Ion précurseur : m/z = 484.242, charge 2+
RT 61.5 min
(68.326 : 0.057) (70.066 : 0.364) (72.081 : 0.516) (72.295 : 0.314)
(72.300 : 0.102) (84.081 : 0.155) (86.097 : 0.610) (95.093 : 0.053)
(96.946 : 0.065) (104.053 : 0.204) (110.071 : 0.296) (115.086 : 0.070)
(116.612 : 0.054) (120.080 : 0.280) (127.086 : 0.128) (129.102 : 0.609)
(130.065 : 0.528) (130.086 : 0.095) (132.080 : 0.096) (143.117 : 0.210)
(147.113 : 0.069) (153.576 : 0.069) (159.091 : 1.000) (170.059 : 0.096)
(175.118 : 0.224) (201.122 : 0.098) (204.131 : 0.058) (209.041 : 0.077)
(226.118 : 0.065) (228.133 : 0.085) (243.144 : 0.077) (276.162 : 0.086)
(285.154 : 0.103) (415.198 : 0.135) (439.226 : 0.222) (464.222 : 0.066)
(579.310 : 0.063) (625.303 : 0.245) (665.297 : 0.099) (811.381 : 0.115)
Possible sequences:
* GVWWYTR (confident, 99%)
Modifications: none
Share of listed intensity explained: 38%
Cleavages seen: 5 of 6
Ion assignments:
72.081: Imm-V
129.102: a2
159.091: Imm-W
175.118: y1
276.162: y2
439.226: y3
625.303: y4
811.381: y5

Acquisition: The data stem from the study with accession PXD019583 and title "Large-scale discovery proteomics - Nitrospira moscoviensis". Organism of origin: Nitrospira moscoviensis. Conditions of this sample: run type: fraction series; strain: M-1; genome: NZ_CP011801.1; material: cells; medium: NOB mineral salts medium with nitrite; setting: membrane bioreactor, steady state; extract: soluble protein fraction, high pH reversed-phase fractionated; fraction: high pH fraction 7. Proteins were digested with trypsin. The mass spectrometer was Q Exactive.